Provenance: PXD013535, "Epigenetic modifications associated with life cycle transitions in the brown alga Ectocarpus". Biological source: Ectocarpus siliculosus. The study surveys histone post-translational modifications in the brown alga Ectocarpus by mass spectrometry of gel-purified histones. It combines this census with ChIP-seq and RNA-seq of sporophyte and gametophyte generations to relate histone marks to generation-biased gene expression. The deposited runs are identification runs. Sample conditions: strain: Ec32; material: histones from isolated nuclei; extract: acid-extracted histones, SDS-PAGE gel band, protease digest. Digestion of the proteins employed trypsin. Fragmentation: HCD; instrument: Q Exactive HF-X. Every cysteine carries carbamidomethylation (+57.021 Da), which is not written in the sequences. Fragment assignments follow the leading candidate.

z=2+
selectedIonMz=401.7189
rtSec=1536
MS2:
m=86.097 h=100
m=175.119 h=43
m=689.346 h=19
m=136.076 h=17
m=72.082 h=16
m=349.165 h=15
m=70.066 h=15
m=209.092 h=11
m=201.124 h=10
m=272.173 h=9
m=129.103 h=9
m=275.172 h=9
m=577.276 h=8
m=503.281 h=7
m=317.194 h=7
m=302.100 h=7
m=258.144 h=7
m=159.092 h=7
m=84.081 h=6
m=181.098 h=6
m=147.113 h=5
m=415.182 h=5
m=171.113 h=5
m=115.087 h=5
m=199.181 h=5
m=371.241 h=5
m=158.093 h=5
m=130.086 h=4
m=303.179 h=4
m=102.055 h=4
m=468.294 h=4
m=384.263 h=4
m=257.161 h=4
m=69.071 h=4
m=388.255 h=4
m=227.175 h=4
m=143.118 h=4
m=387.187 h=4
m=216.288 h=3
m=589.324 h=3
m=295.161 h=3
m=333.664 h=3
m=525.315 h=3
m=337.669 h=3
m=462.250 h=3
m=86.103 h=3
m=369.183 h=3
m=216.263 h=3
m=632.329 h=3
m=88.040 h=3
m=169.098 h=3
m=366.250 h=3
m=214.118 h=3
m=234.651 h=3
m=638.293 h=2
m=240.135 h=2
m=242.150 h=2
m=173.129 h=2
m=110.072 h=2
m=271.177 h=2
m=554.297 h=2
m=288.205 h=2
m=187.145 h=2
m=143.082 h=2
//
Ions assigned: 147.113 -> y1 | 275.172 -> y2 | 388.255 -> y3 | 503.281 -> y4 | 632.329 -> y5 | 689.346 -> y6 | 171.113 -> b2 | 415.182 -> b4 | 129.103 -> y1-18 | 130.086 -> y1-17 | 257.161 -> y2-18 | 258.144 -> y2-17 | 143.118 -> a2 | 387.187 -> a4 | 302.100 -> internal GED | 84.081 -> imm K-17 | 86.097 -> imm L/I | 88.040 -> imm D | 102.055 -> imm E
Proposed peptides: {"IGEDIQK": 0.99}
Modifications: none
Calculated mass: 801.4232 Da
Share of listed intensity explained: 44%
Bonds covered: 6 of 6
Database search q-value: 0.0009
Protein: 60S ribosomal protein L12 (Esi_0194_0014, D7FPM0)
Protein positions: 42-48
Residues the ladder does not order: none